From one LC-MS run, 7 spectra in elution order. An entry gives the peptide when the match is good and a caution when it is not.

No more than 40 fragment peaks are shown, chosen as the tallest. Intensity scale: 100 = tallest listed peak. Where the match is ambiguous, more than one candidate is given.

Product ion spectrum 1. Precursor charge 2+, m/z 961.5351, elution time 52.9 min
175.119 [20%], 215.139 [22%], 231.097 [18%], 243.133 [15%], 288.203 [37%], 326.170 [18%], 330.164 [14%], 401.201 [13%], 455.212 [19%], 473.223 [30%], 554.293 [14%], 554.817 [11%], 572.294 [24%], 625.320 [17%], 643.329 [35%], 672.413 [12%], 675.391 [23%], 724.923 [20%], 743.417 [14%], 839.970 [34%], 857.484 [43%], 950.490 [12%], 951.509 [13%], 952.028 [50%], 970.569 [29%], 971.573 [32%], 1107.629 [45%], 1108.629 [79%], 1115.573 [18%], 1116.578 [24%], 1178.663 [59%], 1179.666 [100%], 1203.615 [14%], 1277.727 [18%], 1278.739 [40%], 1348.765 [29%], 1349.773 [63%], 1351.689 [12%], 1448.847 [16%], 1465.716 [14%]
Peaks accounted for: 1179.666 y11 M+1, 1108.629 y10 M+1, 1349.773 y13 M+1, 1178.663 y11, 952.028 prec-NH3 2+, 1107.629 y10, 857.484 y8, 1278.739 y12 M+1, 288.203 y2, 643.329 b6, 971.573 y9 M+1, 473.223 b4, 1348.765 y13, 970.569 y9, 572.294 b5, 215.139 a2, 175.119 y1, 455.212 b4-H2O, 1277.727 y12, 326.170 b3-H2O, 231.097 int. TE, 625.320 b6-H2O, 243.133 b2, 743.417 b15-H2O 2+, 330.164 int. TEV, 401.201 int. TEVA, 950.490 b9, 672.413 y6
Assignment: EITEVAVAHINAGVVELR picked at isotope +2
P(correct): 99%
PTMs: none

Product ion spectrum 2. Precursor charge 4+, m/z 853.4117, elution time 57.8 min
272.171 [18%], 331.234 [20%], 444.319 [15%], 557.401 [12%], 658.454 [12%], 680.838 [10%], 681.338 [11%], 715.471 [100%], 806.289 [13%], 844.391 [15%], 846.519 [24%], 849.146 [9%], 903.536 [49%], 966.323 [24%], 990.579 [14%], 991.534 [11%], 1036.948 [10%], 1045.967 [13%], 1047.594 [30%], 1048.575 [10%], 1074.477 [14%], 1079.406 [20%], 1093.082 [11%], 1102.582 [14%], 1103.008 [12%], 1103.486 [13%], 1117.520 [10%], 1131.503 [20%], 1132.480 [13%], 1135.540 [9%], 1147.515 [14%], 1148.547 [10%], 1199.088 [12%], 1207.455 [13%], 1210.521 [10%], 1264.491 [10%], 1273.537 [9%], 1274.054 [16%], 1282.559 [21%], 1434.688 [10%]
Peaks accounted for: 715.471 y7, 903.536 y9, 1047.594 y11, 966.323 b8, 846.519 y8, 1282.559 b25 2+, 331.234 y3, 1131.503 b21 2+, 1079.406 b9, 1274.054 b25-NH3 2+, 444.319 y4, 990.579 y10, 1074.477 b19 2+, 806.289 b7, 1045.967 b18 2+, 1207.455 b10, 557.401 y5, 658.454 y6, 1103.008 b20 2+, 991.534 y21-NH3 2+, 1093.082 y23-H2O 2+, 1036.948 b18-H2O 2+, 1210.521 b23 2+, 1264.491 b11, 1273.537 b25-H2O 2+
Assignment: KESEGC[+57.0215]DC[+57.0215]LQGFQLTHSLGGGTGSGMGTLLIAK picked at isotope +1
P(correct): 99%
PTMs: carbamidomethylation on C6 and carbamidomethylation on C8

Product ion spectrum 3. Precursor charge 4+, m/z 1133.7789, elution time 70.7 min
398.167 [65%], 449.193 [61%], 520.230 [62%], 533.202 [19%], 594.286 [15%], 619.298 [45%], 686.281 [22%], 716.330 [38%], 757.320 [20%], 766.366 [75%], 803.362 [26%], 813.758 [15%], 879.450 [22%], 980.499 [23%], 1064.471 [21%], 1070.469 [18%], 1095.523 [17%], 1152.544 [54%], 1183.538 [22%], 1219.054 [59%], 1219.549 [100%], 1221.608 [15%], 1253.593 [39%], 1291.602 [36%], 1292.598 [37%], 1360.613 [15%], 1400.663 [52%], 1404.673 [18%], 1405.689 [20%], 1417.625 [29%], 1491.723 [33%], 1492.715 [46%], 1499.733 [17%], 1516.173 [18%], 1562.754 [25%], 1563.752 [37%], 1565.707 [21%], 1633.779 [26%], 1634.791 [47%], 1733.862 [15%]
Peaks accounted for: 1219.549 b20 2+ M+1, 766.366 y7, 398.167 int. PGQD, 520.230 y5, 449.193 y4, 1219.054 b20 2+, 1152.544 y11, 1400.663 y13, 619.298 y6, 1253.593 y12, 1417.625 b24 2+, 980.499 y9, 879.450 y8, 1183.538 b19 2+, 1095.523 y10, 1499.733 y14, 594.286 int. PGQDPV
Assignment: VQC[+57.0215]IFTPC[+57.0215]HTTGHIC[+57.0215]YYLNAPGQDPVVFTGDTLFVAGC[+57.0215]GR picked at isotope +3
P(correct): 50%
Also possible: VQC[+57.0215]IFTPC[+57.0215]HTTGHIC[+57.0215]YYLNAPGQ[+0.9840]DPVVFTGDTLFVAGC[+57.0215]GR picked at isotope +2 (15%); VQC[+57.0215]IFTPC[+57.0215]HTTGHIC[+57.0215]YYLN[+0.9840]APGQDPVVFTGDTLFVAGC[+57.0215]GR picked at isotope +2 (10%); VQ[+0.9840]C[+57.0215]IFTPC[+57.0215]HTTGHIC[+57.0215]YYLNAPGQDPVVFTGDTLFVAGC[+57.0215]GR picked at isotope +2 (10%)
A deamidated peptide is hard to tell from a heavier isotope of the unmodified one.

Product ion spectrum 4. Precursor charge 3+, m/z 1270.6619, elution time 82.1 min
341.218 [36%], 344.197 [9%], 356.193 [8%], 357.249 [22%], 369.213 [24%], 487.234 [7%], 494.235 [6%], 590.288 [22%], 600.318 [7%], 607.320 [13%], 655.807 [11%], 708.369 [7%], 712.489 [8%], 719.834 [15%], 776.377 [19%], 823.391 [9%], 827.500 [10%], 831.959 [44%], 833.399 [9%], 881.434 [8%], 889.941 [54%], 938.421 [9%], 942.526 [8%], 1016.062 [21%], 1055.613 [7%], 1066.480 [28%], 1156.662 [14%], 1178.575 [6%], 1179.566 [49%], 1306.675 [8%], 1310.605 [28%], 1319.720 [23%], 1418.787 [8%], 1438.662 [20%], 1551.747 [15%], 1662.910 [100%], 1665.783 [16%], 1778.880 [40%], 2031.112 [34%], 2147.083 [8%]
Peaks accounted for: 1662.910 y14, 889.941 b15 2+, 1179.566 b10, 831.959 y14 2+, 1778.880 b15, 341.218 int. LNL, 2031.112 y18, 1066.480 b9, 1310.605 b11, 369.213 int. LPTG, 1319.720 y11, 590.288 b10 2+, 357.249 y3, 1016.062 y18 2+, 1438.662 b12, 776.377 b13 2+, 1665.783 b14, 1551.747 b13, 719.834 b12 2+, 1156.662 y10, 607.320 b5, 655.807 b11 2+, 827.500 y7, 823.391 b7, 938.421 b8, 833.399 b14 2+, 344.197 int. PFV, 356.193 int. QLN, 881.434 b15-NH3 2+, 2147.083 b19, 1418.787 y12, 942.526 y8, 487.234 int. MQLN, 708.369 b6, 1055.613 y9, 494.235 b4
Assignment: HLDQLTDDQIMQLNLPTGIPFVYTLDDNLKPIK picked at isotope +1
P(correct): 99%
PTMs: none

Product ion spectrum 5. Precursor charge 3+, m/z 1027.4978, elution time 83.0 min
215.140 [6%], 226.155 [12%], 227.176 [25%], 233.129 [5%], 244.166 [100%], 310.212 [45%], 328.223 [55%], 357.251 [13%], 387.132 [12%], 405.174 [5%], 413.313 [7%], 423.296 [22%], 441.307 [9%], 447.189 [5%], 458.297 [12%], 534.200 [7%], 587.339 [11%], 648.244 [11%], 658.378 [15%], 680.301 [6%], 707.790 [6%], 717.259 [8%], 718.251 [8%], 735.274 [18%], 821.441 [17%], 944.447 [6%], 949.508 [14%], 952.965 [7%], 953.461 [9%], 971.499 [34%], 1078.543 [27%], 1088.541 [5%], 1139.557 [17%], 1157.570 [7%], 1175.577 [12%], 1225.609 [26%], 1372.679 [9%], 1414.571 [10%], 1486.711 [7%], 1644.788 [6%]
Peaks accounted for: 244.166 y2, 328.223 b3, 310.212 b3-H2O, 1078.543 y9, 1225.609 y10, 227.176 b2, 423.296 b4-H2O, 735.274 int. PEC[+57.0215]FNS, 821.441 y7, 658.378 y6, 949.508 y8, 357.251 y3, 226.155 y2-H2O, 458.297 y4, 1175.577 b10, 387.132 int. PEC[+57.0215], 587.339 y5, 648.244 int. PEC[+57.0215]FN, 1372.679 y11, 953.461 y16 2+ M+1, 441.307 b4, 1486.711 y12, 1157.570 b10-H2O, 952.965 y16 2+, 534.200 int. PEC[+57.0215]F, 413.313 a4, 1644.788 y14, 215.140 int. IT, 944.447 y16-NH3 2+, 680.301 int. PYGTNF, 405.174 int. FEQ, 1088.541 b9
Assignment: LITLPEC[+57.0215]FNSPYGTNFFEQYAETIPK picked at isotope +1
P(correct): 99%
PTMs: carbamidomethylation on C7

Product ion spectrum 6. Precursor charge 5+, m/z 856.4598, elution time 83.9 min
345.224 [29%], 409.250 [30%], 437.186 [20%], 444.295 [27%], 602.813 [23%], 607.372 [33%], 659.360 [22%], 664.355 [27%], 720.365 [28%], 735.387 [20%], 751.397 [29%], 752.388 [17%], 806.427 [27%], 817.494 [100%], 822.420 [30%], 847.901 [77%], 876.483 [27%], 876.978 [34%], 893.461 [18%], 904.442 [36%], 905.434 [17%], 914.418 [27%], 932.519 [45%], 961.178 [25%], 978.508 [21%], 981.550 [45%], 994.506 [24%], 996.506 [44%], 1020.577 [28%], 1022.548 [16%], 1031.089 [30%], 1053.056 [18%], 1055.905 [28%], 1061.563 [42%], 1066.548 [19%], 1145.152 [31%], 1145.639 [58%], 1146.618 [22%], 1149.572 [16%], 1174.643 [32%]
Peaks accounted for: 817.494 b8, 932.519 y8, 981.550 b18 2+, 1061.563 y9, 876.978 b16 2+ M+1, 1174.643 y10, 1145.152 b21 2+, 409.250 y7 2+, 1031.089 b19 2+, 345.224 y3, 444.295 y4, 876.483 b16 2+
Assignment: LALYTALAGIKPHEC[+57.0215]LPIVLDVGTNN[+0.9840]QSLLEDPLYVGLR picked at isotope +1
P(correct): 40%
Also possible: LALYTALAGIKPHEC[+57.0215]LPIVLDVGTN[+0.9840]NQSLLEDPLYVGLR picked at isotope +1 (30%); LALYTALAGIKPHEC[+57.0215]LPIVLDVGTNNQSLLEDPLYVGLR picked at isotope +2 (10%); LALYTALAGIKPHEC[+57.0215]LPIVLDVGTNNQ[+0.9840]SLLEDPLYVGLR picked at isotope +1 (10%)
A deamidated peptide is hard to tell from a heavier isotope of the unmodified one.

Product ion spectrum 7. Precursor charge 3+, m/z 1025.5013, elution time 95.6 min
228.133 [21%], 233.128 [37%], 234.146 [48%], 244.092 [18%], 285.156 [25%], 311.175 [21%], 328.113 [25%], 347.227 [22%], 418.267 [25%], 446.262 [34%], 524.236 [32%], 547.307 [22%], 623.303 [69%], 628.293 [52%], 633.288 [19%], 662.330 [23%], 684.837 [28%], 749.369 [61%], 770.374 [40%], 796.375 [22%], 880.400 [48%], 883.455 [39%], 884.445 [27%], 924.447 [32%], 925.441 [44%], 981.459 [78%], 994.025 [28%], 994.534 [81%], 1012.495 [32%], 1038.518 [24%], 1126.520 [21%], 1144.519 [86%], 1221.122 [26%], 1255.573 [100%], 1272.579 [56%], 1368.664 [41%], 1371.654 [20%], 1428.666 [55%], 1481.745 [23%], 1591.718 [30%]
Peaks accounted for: 1255.573 b11, 1144.519 y10, 981.459 y9, 623.303 b6, 749.369 y7, 1272.579 y11, 1428.666 y13, 880.400 y8, 234.146 y2, 1368.664 b12, 770.374 b7, 883.455 b8, 1012.495 b9, 524.236 b5, 1591.718 y14, 328.113 b3, 418.267 y4, 285.156 int. GVQ, 1481.745 b13, 662.330 y6, 347.227 y3, 547.307 y5, 796.375 y14 2+, 1126.520 b10, 228.133 int. VQ, 1371.654 y12, 244.092 int. EN
Assignment: DPDPVVFLENELLYGVQYTMSDEALSK picked at isotope +2
P(correct): 98%
PTMs: none

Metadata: Sample organism: Psylliodes chrysocephalus. Recorded for this sample: material: whole body, adult females (pool of 4). The enzyme used for digestion was trypsin. The mass spectrometer used was Q Exactive, with HCD as the fragmentation method.